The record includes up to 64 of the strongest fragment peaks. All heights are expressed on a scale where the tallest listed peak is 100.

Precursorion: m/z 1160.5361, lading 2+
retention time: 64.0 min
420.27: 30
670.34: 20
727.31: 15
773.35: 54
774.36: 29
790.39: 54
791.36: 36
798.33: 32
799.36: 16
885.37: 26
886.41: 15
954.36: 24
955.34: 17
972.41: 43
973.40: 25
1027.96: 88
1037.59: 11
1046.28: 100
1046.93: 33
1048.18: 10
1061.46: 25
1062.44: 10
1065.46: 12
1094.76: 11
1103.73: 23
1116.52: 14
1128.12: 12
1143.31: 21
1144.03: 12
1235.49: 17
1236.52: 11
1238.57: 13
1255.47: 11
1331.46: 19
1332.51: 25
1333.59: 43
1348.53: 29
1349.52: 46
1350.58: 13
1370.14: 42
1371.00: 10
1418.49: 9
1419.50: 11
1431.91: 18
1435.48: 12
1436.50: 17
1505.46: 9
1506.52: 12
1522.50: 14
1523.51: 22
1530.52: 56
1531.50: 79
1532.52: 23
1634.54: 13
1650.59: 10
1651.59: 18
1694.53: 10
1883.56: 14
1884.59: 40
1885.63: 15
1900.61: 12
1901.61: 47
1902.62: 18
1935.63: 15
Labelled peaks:
790.39	y6
1065.46	y8
1348.53	y10
1435.48	y11
1522.50	y12
1650.59	y14
420.27	b1
670.34	b3
727.31	b4
798.33	b5
885.37	b6
972.41	b7
1255.47	b9
1530.52	b11
1046.28	b15^2+
773.35	y6-NH3
1331.46	y10-NH3
1418.49	y11-NH3
954.36	b7-H2O
774.36	y6-NH3 13C
791.36	y6 13C
799.36	b5 13C
886.41	b6 13C
955.34	b7-H2O 13C
973.40	b7 13C
Call: [TMTpro]-DSYGASSPWC[Carbamidomethyl]DYQLRPN (99%)
Molecular formula: C95[13C]7H147N25[15N]2O33S
Mass error: +1.1 ppm
Share of listed intensity explained: 44%
Backbone bonds with an ion: 9 of 16
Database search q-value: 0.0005
Protein: Glycogen debranching enzyme (AGL, P35573)
Residues: 1364-1380
Measured neutral mass: 2319.058 Da
Specificity: one end was not made by the enzyme

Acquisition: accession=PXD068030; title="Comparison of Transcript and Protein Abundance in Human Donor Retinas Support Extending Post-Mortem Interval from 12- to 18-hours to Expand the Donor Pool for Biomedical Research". Sample species: Homo sapiens. Sample conditions: material: retina (macular punch inferior to fovea); mixed in multiplex: post-mortem interval 12 h and 18 h, 7 donors; fraction: high pH fraction 22% acetonitrile. Proteolysis: trypsin. Fragment spectra were generated by CID and measured on Orbitrap Eclipse. Fragments were measured at unit resolution, so match them within 0.5 m/z.